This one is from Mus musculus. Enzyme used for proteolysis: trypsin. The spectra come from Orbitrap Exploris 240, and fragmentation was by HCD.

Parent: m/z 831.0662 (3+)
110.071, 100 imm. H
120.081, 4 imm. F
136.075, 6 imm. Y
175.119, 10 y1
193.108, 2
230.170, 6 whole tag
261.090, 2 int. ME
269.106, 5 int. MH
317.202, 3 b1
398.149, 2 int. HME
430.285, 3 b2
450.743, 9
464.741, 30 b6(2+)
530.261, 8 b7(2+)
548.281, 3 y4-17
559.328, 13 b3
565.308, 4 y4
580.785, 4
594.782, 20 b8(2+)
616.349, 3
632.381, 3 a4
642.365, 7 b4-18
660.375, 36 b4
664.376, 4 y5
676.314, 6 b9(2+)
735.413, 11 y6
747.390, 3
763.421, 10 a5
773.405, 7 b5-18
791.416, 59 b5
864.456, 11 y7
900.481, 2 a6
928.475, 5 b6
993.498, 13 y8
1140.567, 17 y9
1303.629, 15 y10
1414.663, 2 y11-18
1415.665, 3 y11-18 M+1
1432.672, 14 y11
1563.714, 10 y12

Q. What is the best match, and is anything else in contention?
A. (+229.16)-SIETMHMEYFEEAVNYLR
Match probability: 99%

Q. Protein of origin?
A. Acyl-coenzyme A thioesterase 2, mitochondrial (Acot2, Q9QYR9), residues 240 to 257.

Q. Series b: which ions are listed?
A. b1, b2, b3, b4, b5, b6, b7, b8 and b9.

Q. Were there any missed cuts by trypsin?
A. None were missed.

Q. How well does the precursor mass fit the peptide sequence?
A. Referenced to the computed m/z of 831.0660, the error is +0.2 ppm.